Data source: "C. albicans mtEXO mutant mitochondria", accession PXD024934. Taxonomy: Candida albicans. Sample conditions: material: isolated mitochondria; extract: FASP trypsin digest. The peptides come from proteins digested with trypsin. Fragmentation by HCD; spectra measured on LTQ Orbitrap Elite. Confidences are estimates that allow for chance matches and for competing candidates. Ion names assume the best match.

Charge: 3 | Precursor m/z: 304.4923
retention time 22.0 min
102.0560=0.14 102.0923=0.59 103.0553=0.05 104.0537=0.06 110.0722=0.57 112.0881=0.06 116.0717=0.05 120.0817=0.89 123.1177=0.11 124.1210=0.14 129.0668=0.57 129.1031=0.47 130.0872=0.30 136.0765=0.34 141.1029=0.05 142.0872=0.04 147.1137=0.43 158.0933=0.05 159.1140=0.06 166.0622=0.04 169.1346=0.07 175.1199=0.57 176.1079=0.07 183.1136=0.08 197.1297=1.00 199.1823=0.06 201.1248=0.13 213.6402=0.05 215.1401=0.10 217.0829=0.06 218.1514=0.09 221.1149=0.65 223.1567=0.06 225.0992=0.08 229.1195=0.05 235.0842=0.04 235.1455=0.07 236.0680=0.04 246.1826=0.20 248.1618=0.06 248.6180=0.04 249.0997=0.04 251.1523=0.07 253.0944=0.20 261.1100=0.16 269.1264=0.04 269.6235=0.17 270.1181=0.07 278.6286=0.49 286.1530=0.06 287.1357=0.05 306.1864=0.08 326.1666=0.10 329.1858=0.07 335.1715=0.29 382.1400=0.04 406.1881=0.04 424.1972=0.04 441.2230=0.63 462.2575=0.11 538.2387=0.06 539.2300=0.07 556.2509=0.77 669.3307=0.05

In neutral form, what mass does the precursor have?
It is 910.455 Da, since (m/z − 1.00728) × 3 gives that value.

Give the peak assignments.
ion	m/z
y4	556.2509
y3 2+	221.1149
y3	441.2230
imm(H)	110.0722
y1	175.1199
y4 2+	278.6286
y5 2+	335.1715
internal DH	253.0944
y4-H2O 2+	269.6235
a1	102.0560
internal ID-CO	201.1248
y5-H2O 2+	326.1666
a2	215.1401
internal DH-CO	225.0992
y4-NH3 2+	270.1181
y2-H2O	286.1530
imm(R-NH3)	112.0881
y4-H2O	538.2387
y2-NH3	287.1357
y5	669.3307
y1-NH3	158.0933
internal ID	229.1195
y3-NH3	424.1972
internal DHE	382.1400

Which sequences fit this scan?
EIIDHER (good, 95%)

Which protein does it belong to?
Phosphatidyl synthase (SRG1, A0A1D8PNE5), residues 101 to 107.